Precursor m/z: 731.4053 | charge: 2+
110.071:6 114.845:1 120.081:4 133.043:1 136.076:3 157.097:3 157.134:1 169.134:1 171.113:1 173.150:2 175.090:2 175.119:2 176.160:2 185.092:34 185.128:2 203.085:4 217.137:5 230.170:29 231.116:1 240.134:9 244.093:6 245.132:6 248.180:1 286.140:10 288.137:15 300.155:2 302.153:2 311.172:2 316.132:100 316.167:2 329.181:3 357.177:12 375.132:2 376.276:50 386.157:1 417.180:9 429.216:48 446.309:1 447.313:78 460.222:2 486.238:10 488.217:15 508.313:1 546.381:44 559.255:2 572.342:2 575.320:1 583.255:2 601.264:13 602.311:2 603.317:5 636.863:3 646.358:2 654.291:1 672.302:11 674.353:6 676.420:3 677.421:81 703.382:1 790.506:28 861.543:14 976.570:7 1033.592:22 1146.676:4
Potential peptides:
- (ac)-AAMLGDAIMVAK(tmt) (confident, 99%)
PTMs: acetylation on the N-terminus and a TMT 6/10/11-plex tag on K12; Explained intensity: 88%; Bonds covered: 10 of 11; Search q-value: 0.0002
Fragment ions: 376.28 is y1, 447.31 is y2, 546.38 is y3, 677.42 is y4, 790.51 is y5, 861.54 is y6, 976.57 is y7, 1033.59 is y8, 1146.68 is y9, 185.09 is b2, 316.13 is b3, 429.22 is b4, 486.24 is b5, 601.26 is b6, 672.30 is b7, 583.26 is b6-H2O, 654.29 is b7-H2O, 157.10 is a2, 288.14 is a3, 157.13 is AI-CO internal, 171.11 is LG internal, 175.09 is AM-CO internal, 185.13 is AI internal, 203.09 is AM internal, 217.14 is ML-CO internal, 231.12 is MV internal, 244.09 is GDA internal, 245.13 is ML internal, 286.14 is LGD internal, 300.16 is DAI internal, 302.15 is MLG internal, 316.17 is AML internal, 357.18 is LGDA internal, 417.18 is MLGD internal, 230.17 is intact tag

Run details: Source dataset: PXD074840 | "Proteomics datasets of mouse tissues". This sample is of Mus musculus origin. The sample was digested using trypsin. Instrument and fragmentation method: Orbitrap Exploris 240, HCD.